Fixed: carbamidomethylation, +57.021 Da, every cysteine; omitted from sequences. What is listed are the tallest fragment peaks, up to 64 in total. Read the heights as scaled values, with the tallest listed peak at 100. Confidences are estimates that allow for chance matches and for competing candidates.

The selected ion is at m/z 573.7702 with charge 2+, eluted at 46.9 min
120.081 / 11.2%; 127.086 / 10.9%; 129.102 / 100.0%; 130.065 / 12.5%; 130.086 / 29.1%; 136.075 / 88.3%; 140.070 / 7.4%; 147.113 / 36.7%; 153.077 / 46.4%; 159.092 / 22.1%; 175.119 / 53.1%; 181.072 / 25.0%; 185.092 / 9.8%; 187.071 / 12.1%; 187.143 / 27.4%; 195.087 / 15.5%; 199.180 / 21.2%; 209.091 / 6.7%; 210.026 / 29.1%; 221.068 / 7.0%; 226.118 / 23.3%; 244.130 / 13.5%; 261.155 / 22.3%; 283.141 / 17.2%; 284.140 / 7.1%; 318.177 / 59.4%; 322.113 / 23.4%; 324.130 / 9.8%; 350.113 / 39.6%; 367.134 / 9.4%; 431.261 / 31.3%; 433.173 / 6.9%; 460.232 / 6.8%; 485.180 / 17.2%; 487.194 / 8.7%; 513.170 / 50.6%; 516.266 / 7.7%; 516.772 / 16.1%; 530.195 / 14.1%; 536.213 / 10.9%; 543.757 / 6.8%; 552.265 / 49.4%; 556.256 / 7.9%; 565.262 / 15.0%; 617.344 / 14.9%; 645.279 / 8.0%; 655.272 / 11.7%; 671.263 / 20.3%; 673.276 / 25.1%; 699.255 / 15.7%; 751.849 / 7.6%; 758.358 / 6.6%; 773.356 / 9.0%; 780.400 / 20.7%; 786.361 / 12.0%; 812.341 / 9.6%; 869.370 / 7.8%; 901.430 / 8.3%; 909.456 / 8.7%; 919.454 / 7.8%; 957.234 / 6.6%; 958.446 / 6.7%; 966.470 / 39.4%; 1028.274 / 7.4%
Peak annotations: y1-H2O = 129.102, y1-NH3 = 130.086, Y immonium = 136.075, y1 = 147.113, a1 = 153.077, W immonium = 159.092, b1 = 181.072, y2-NH3 = 244.130, y2 = 261.155, y3 = 318.177, b3 = 367.134, y4 = 431.261, b4 = 530.195, int(GEYW) = 536.213, prec-NH3++ = 565.262, y5 = 617.344, y6 = 780.400, y7 = 909.456, y8 = 966.470
Assignment: (+43.01)-HGEYWLGNK
Reliability: very likely, 90%
Modified residues: carbamylation on the N-terminus
Calculated mass: 1145.5254 Da
Intensity explained: 47%
Bonds covered: 8 of 8
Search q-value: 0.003
From protein: Fibrinogen-like protein 1 (FGL1, Q08830)
Measured neutral mass: 1145.526 Da
Order taken from the database: none

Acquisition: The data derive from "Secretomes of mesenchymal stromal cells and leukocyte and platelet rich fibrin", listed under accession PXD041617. Species of origin: Homo sapiens. The study compares the secreted proteome of human bone marrow mesenchymal stromal cells with that of leukocyte- and platelet-rich fibrin, an established growth-factor therapy, in the context of wound healing and regeneration. Conditioned media from three donors per group were analysed by label-free quantitative proteomics, with an additional pooled sample per group. Experimental condition: material: L-PRF conditioned medium; extract: conditioned medium, 3 kDa ultrafiltration. Digestion was done with trypsin. The fragmentation method was HCD, and the measurements were made on LTQ Orbitrap Elite.